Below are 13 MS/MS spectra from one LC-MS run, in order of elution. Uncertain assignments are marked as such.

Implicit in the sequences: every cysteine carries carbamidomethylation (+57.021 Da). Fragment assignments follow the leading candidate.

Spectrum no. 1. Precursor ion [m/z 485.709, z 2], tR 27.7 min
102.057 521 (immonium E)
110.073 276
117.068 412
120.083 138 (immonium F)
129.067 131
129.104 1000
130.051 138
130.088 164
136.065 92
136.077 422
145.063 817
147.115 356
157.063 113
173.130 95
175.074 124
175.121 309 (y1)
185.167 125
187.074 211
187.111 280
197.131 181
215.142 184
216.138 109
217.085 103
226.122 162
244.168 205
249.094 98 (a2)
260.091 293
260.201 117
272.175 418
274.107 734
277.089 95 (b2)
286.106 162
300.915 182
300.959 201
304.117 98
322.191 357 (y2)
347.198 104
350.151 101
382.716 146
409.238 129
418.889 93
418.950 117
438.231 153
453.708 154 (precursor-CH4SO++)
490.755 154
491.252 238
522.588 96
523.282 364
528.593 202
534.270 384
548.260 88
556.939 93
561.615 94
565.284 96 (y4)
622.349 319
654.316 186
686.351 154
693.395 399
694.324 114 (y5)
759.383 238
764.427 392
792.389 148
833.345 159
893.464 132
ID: M(ox)EEQDFR (high, 90%)
Mods: oxidation on M1
Molecular formula: C39H59N11O16S
Calculated mass: 969.3862 Da
Share of listed intensity explained: 13%
Bonds covered: 4 of 6
Probable second peptide in the scan: SGEISSEAAVNHPR/3 at m/z 485.25, with b2 145.06, y2 272.18, b3 274.11, y3 409.24, y4 523.28, y5 622.35, y7 764.43, y8 893.46

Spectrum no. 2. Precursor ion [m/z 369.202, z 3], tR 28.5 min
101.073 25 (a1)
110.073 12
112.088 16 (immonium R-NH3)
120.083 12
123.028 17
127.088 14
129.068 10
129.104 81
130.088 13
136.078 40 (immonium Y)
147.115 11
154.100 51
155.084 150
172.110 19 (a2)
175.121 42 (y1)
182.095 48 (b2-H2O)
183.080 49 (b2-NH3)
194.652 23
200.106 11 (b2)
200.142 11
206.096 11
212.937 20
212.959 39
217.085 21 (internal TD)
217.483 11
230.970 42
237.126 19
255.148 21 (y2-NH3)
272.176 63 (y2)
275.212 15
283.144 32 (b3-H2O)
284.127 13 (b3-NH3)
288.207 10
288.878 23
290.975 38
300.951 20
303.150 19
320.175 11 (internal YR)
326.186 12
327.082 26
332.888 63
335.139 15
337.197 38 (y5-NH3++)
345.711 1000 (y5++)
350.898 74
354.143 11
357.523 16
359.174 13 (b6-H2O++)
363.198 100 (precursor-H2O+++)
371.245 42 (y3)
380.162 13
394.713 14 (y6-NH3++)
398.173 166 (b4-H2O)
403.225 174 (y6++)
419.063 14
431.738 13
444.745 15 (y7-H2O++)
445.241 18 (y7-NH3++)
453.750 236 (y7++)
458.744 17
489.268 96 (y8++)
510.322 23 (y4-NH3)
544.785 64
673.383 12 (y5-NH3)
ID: QATDYRVPR (very high, 99%)
Mods: none
Molecular formula: C47H76N16O15
Calculated mass: 1104.5676 Da
Share of listed intensity explained: 70%
Bonds covered: 7 of 8

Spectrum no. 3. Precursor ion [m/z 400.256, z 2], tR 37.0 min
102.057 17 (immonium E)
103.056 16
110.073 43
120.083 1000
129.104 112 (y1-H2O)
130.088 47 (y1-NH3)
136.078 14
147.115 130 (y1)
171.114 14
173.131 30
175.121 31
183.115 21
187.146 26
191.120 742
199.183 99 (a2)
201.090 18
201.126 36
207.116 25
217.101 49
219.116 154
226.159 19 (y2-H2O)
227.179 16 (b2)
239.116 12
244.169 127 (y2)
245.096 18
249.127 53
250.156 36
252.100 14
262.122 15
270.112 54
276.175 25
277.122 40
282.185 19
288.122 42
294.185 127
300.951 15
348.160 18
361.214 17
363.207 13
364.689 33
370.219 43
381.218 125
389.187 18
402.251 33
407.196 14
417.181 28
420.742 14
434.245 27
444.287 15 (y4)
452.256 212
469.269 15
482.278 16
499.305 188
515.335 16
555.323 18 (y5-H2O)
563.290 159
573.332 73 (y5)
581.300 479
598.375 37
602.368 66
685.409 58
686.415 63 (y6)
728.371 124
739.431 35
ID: IIESLPK (high, 90%)
Mods: none
Molecular formula: C37H66N8O11
Calculated mass: 798.4851 Da
Share of listed intensity explained: 14%
Bonds covered: 5 of 6
Probable second peptide in the scan: AFEASFK/2 at m/z 400.21, with b2 219.12, y2 294.19, b3 348.16, y3 381.22, y4 452.26, y5 581.30, y6 728.37

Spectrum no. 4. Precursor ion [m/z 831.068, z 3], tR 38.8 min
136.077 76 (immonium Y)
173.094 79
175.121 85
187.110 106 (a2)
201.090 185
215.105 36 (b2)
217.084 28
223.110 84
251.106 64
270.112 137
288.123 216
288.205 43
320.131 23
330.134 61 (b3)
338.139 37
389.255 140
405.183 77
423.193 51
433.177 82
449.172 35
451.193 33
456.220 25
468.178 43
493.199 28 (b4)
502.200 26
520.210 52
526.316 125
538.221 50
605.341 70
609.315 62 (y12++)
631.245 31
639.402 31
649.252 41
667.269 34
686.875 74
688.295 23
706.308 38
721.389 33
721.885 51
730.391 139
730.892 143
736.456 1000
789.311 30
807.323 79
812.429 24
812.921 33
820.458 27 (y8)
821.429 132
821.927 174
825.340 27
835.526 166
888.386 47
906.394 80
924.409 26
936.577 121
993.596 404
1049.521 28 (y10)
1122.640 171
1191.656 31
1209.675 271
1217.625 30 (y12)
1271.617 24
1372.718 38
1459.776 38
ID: DVDYINAHGTSTPANDSAETTAIK (low, 60%)

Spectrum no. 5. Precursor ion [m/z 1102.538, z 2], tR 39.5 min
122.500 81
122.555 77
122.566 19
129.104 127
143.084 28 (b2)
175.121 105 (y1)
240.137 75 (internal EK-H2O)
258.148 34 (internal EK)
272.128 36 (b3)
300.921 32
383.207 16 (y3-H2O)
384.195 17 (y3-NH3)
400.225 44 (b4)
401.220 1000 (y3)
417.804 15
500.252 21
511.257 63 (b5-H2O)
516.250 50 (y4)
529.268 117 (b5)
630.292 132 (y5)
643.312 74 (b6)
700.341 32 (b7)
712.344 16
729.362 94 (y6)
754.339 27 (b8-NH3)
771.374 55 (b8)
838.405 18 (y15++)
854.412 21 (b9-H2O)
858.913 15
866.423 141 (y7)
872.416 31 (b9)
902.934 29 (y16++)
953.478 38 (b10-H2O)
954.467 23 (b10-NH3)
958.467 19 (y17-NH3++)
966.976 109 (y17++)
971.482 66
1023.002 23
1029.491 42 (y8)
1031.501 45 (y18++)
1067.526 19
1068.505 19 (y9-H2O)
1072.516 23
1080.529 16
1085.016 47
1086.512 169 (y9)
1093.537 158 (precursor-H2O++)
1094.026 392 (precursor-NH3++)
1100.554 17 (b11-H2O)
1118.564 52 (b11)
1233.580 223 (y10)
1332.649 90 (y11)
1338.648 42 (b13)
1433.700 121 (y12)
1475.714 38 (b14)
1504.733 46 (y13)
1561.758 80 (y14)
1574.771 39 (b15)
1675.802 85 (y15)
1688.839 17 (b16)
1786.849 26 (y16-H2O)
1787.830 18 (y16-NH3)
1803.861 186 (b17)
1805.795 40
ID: AAEKENGATVFGYHVNDPER (very high, 99%)
Mods: none
Molecular formula: C95H142N28O33
Calculated mass: 2203.0294 Da
Share of listed intensity explained: 87%
Bonds covered: 17 of 19

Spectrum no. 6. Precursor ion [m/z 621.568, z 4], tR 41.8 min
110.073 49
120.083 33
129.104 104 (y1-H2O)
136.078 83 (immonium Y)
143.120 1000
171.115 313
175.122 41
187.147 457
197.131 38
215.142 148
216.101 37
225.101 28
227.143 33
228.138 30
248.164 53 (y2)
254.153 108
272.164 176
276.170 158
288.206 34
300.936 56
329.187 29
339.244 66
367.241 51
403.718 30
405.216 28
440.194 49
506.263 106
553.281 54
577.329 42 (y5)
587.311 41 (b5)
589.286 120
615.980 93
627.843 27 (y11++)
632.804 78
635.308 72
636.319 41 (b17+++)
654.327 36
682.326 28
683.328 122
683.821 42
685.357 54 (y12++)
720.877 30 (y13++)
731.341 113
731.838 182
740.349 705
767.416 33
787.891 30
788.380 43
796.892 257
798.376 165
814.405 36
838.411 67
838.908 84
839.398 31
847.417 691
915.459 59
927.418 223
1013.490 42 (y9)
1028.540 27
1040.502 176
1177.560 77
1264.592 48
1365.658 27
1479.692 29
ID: TDKIEIDNNADLKDGTYSLETK (high, 90%)
Mods: none
Molecular formula: C105H171N27O42
Calculated mass: 2482.2075 Da
Share of listed intensity explained: 7%
Bonds covered: 7 of 21
Probable second peptide in the scan: GITINTSHIEYETETR/3 at m/z 621.98, with b2 171.12, y1 175.12, b3 272.16, y2 276.17, y3 405.22, y4 506.26, y5 635.31, y6 798.38, y7 927.42, y8 1040.50, y9 1177.56, y10 1264.59, y11 1365.66, y12 1479.69

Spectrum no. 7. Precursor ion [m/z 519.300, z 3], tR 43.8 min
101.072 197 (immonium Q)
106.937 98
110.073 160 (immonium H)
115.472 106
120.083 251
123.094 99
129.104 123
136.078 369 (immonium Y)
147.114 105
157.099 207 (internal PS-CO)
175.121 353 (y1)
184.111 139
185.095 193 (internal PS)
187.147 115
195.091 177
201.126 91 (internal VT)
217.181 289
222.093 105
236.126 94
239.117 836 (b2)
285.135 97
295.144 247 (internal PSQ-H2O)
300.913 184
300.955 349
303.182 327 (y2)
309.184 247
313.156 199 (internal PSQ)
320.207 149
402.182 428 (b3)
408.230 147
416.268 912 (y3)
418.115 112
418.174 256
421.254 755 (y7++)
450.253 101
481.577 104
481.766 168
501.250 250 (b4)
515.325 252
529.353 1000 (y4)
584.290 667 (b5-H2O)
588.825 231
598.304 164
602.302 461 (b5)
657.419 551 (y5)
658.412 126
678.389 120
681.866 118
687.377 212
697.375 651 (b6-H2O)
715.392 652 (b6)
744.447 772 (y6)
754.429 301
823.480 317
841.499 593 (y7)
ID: THYVTLPSQIIQR (very high, 99%)
Mods: none
Molecular formula: C70H114N20O20
Calculated mass: 1554.8518 Da
Share of listed intensity explained: 67%
Bonds covered: 11 of 12

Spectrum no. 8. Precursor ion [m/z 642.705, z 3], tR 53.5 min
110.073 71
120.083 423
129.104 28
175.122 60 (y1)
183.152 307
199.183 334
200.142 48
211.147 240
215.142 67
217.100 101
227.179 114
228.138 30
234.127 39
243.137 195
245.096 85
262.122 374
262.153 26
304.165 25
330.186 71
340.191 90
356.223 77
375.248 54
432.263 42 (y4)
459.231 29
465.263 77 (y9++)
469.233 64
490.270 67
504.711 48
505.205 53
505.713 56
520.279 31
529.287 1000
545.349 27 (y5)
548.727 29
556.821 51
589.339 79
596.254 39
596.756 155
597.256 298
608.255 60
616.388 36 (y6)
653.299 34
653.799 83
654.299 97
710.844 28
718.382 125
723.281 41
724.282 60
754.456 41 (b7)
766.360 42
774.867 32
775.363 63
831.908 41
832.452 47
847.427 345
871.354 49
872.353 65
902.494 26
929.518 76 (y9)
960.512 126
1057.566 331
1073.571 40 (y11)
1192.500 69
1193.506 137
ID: GNKIDILVGSPSEALSLGR (high, 90%)
Mods: none
Molecular formula: C83H144N24O28
Calculated mass: 1925.0582 Da
Share of listed intensity explained: 6%
Bonds covered: 7 of 18
Probable second peptide in the scan: LIPLEEVDLSR/2 at m/z 642.37, with b2 227.18, y2 262.15, y4 490.27, y5 589.34, y6 718.38, y7 847.43, y8 960.51, y9 1057.57

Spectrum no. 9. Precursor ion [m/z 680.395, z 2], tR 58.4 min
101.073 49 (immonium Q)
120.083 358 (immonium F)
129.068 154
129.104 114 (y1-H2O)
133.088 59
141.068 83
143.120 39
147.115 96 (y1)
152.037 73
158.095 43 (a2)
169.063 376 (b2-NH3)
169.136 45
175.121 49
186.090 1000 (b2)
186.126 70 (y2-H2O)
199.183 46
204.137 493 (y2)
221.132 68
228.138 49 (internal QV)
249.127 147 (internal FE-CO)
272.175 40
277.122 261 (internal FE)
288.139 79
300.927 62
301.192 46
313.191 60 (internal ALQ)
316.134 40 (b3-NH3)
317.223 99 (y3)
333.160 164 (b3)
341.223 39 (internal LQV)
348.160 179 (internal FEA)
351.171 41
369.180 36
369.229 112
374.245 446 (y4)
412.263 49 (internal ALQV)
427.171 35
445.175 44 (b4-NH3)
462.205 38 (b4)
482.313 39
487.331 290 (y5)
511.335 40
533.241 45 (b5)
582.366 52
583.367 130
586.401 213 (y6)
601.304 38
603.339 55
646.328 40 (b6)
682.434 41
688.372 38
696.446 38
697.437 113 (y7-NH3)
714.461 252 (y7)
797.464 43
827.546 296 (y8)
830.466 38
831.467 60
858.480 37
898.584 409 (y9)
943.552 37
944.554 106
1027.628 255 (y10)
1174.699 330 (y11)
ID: GQFEALQVLGIGK (high, 85%); GQFEAIQVLGIGK (very low, 10%)
Mods: none
Molecular formula: C62H102N16O18
Calculated mass: 1358.7558 Da
Share of listed intensity explained: 78%
Bonds covered: 11 of 12

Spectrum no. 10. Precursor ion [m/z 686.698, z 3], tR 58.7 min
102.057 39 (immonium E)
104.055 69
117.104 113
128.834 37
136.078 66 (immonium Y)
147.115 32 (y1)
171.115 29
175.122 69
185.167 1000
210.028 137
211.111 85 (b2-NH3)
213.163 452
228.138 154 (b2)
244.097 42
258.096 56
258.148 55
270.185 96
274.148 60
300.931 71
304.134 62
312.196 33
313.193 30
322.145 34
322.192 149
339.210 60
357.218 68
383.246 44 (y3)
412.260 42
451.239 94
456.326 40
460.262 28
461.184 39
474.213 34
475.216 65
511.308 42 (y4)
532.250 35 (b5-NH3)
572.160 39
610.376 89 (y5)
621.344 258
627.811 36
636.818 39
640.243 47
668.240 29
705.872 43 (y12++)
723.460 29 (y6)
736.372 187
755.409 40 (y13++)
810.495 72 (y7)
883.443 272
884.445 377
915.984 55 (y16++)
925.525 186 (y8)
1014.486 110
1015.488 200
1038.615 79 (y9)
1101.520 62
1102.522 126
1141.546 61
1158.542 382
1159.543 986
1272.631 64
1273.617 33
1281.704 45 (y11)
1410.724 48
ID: VQGTYVENEIDSIVQHVK (high, 90%)
Mods: none
Molecular formula: C90H144N24O31
Calculated mass: 2057.0429 Da
Share of listed intensity explained: 15%
Bonds covered: 12 of 17
Probable second peptide in the scan: VLGSMFDGIEFR/2 at m/z 685.85, with y1 175.12, b2 213.16, b3 270.19, y2 322.19, b4 357.22, y3 451.24, y5 621.34, y6 736.37, y7 883.44, y8 1014.49, y9 1101.52, y10 1158.54

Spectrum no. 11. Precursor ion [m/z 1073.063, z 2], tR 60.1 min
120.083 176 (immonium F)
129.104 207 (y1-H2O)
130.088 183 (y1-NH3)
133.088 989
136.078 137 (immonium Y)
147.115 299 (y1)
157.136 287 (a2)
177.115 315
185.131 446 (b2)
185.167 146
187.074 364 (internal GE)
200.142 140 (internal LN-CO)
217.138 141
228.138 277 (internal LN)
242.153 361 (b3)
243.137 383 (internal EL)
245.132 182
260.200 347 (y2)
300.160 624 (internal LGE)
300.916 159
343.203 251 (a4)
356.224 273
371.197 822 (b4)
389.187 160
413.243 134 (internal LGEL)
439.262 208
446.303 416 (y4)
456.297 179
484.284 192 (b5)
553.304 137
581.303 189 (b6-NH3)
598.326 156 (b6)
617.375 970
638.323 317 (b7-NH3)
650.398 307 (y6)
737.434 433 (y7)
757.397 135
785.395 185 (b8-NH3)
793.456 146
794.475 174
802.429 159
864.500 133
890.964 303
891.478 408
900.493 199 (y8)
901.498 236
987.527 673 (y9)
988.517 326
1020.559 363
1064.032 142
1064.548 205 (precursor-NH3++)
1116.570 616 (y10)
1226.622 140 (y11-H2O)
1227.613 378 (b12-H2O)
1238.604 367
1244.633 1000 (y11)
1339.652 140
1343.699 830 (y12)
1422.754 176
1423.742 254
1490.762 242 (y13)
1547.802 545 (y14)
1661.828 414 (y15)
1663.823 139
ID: ALGELNGFVQESYSGFSVIK (very high, 99%)
Mods: none
Molecular formula: C98H149N23O31
Calculated mass: 2144.0790 Da
Share of listed intensity explained: 63%
Bonds covered: 16 of 19

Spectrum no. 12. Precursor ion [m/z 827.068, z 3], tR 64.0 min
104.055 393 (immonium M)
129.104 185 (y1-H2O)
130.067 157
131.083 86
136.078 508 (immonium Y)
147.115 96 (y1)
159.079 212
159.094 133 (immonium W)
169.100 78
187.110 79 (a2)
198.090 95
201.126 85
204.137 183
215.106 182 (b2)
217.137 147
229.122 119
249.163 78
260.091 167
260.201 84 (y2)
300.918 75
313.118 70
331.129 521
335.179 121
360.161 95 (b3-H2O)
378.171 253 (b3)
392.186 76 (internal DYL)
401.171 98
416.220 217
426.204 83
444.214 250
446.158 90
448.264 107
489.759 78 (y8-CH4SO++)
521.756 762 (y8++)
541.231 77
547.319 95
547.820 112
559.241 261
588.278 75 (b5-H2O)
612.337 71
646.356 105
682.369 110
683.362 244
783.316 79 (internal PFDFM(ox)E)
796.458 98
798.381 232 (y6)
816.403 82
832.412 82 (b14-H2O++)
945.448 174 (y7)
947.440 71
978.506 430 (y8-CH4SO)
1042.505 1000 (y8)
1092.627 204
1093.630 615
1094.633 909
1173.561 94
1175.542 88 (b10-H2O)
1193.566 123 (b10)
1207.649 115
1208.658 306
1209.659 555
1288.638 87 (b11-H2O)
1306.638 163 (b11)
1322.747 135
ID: VDYLDGEKWSLMPFDFM(ox)ELK (high, 90%)
Mods: oxidation on M17
Molecular formula: C115H167N23O34S2
Calculated mass: 2478.1487 Da
Share of listed intensity explained: 43%
Bonds covered: 9 of 19

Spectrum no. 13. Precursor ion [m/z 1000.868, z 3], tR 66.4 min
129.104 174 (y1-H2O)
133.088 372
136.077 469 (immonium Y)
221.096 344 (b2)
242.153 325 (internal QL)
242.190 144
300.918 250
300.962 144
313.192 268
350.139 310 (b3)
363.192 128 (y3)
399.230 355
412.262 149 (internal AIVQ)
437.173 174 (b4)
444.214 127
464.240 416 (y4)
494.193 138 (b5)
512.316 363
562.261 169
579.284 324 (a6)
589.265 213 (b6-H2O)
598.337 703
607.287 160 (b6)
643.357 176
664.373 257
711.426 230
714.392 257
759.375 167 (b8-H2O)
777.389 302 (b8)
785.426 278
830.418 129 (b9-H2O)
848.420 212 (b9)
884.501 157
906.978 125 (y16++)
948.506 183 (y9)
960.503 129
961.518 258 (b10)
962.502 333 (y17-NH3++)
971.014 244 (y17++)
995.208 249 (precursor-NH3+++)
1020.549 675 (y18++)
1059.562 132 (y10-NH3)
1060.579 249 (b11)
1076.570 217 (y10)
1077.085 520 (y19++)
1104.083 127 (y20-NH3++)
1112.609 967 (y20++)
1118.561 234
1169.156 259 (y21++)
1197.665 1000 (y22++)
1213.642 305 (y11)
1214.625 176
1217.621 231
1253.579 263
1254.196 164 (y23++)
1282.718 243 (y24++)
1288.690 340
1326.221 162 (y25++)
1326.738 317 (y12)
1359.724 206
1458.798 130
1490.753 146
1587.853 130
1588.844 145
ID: YGESGLGLAIVQQLMNLHQANVTVTSEK (very high, 99%)
Mods: none
Molecular formula: C130H214N36O43S
Calculated mass: 2999.5386 Da
Share of listed intensity explained: 63%
Bonds covered: 17 of 27

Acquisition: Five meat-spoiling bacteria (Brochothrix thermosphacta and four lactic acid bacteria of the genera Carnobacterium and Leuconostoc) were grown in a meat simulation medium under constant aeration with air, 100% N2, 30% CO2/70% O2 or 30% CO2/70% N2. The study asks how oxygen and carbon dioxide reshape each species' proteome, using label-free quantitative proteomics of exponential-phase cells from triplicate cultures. The sample: material: bacterial cells; medium: meat simulation medium; time: exponential growth phase. The protein sample was treated with trypsin for digestion. For these measurements the instrument was Q Exactive HF-X and fragmentation was done by HCD.